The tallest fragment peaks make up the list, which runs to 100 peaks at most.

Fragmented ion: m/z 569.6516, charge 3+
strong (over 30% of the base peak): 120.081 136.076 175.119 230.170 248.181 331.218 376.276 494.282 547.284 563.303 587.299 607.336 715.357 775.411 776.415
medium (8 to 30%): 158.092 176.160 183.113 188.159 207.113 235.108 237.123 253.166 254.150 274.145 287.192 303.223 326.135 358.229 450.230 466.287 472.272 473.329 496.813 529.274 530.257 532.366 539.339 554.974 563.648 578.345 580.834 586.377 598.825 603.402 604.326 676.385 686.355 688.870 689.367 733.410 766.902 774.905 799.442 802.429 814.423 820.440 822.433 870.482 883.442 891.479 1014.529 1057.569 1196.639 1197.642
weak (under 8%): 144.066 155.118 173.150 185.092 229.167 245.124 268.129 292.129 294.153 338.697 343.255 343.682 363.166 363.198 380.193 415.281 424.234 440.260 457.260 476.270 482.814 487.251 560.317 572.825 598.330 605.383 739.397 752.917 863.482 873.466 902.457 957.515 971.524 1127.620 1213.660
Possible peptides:
* (tmt)-TYS(-h2o)LGSALRPSTSR [highly likely, 90%]
Modifications: a TMT 6/10/11-plex tag on the N-terminus and dehydration on S3
Theoretical neutral mass: 1705.9314 Da
Precursor error: +0.9 ppm
Intensity explained: 55%
Cleavages seen: 11 of 13
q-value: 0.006
From protein: Vimentin (VIM, P08670)
Taxon: Homo sapiens
Observed mass: 1705.933 Da
Order taken from the database: L8-R9, T12-S13
Ions assigned: 175.119 -> y1 +R, 363.198 -> y3 +TS, 450.230 -> y4 +S, 547.284 -> y5 +P, 274.145 -> y5^2, 572.825 -> y11^2, 1213.660 -> y12 +S(-h2o), 607.336 -> y12^2, 688.870 -> y13^2 +Y, 331.218 -> b1 +(tmt)-T, 494.282 -> b2 +Y, 563.303 -> b3 +S(-h2o), 676.385 -> b4 +L, 733.410 -> b5 +G, 820.440 -> b6 +S, 891.479 -> b7 +A, 580.834 -> b9^2 +LR, 158.092 -> y1-NH3, 245.124 -> y2-NH3, 529.274 -> y5-H2O, 530.257 -> y5-NH3, 686.355 -> y6-NH3, 343.682 -> y6-NH3^2, 799.442 -> y7-NH3, 870.482 -> y8-NH3, 957.515 -> y9-NH3, 1014.529 -> y10-NH3, 1127.620 -> y11-NH3, 1196.639 -> y12-NH3, 598.330 -> y12-H2O^2, 598.825 -> y12-NH3^2, 476.270 -> b2-H2O, 802.429 -> b6-H2O, 873.466 -> b7-H2O, 303.223 -> a1, 466.287 -> a2, 863.482 -> a7, 563.648 -> prec-H2O^3, 155.118 -> int(S(-h2o)L-CO), 183.113 -> int(S(-h2o)L), 185.092 -> int(PS), 136.076 -> immonium Y, 230.170 -> intact tag, 689.367 -> y13^2 13C, 1197.642 -> y12-NH3 13C

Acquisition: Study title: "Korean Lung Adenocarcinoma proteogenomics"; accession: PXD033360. The sample was prepared from Homo sapiens. The sample: material: lung tissue; clinical group: never-smoker lung adenocarcinoma without EGFR or ALK alteration; extract: tryptic peptides, high-pH reversed-phase fraction, global proteome; fraction: 10. Digestion protease: trypsin. Tandem mass spectra were obtained on Q Exactive by means of HCD fragmentation.